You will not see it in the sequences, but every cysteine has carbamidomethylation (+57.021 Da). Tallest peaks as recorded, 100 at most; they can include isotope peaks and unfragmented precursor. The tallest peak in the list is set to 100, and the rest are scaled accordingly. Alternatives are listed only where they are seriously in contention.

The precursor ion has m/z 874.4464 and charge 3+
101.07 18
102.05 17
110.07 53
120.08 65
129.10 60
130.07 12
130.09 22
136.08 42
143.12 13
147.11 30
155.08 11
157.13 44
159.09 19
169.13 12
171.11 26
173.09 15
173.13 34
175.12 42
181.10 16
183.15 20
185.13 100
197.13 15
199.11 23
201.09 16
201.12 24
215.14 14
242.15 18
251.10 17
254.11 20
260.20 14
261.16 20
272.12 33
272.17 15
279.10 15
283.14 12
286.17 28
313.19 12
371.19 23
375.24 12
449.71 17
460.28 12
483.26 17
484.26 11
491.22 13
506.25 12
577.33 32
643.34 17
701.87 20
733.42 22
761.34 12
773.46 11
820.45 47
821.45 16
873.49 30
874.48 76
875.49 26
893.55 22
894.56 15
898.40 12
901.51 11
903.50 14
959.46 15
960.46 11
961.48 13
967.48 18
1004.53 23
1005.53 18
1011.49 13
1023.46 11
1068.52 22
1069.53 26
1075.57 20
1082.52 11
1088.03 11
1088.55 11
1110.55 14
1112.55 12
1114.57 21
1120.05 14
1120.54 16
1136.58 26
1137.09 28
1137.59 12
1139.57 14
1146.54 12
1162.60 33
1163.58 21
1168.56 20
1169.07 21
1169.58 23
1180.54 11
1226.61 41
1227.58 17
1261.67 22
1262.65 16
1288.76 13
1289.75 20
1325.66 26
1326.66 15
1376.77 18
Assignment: LATPTYGDLNHLVSATM[+15.9949]SGVTTSLR (99%)
PTMs: oxidation on M17
Formula: C112H185N31O39S
Monoisotopic mass: 2620.3167 Da
Mass error: +0.3 ppm
Intensity explained: 38%
Bonds covered: 14 of 24
Source protein: Tubulin beta-3 chain (TUBB3, Q13509)
Measured neutral mass: 2620.317 Da
Fragment ions: 110.07 -> Imm-H | 136.08 -> Imm-Y | 157.13 -> a2+ | 175.12 -> y1+ | 185.13 -> b2+ | 286.17 -> b3+ | 371.19 -> internal ATPT | 375.24 -> y3+ | 577.33 -> y5+ | 733.42 -> y7+ | 820.45 -> y8+ | 967.48 -> y9+ | 1068.52 -> y10+ | 1069.53 -> y20++ | 1075.57 -> y11-CH4SO+ | 1120.05 -> y21++ | 1136.58 -> y22-CH4SO++ | 1137.09 -> y22-CH4SO++ isotope | 1137.59 -> y22-CH4SO++ 2nd isotope | 1139.57 -> y11+ | 1162.60 -> y12-CH4SO+ | 1168.56 -> y22++ | 1169.07 -> y22++ isotope | 1169.58 -> y22++ 2nd isotope | 1226.61 -> y12+ | 1261.67 -> y13-CH4SO+ | 1325.66 -> y13+ | 1326.66 -> y13+ isotope

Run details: organism=Homo sapiens. Recorded for this sample: strain: VCaP; material: prostate cancer cell line. The proteins underwent trypsin digestion. Precursors were fragmented using HCD; instrument: Q Exactive Plus.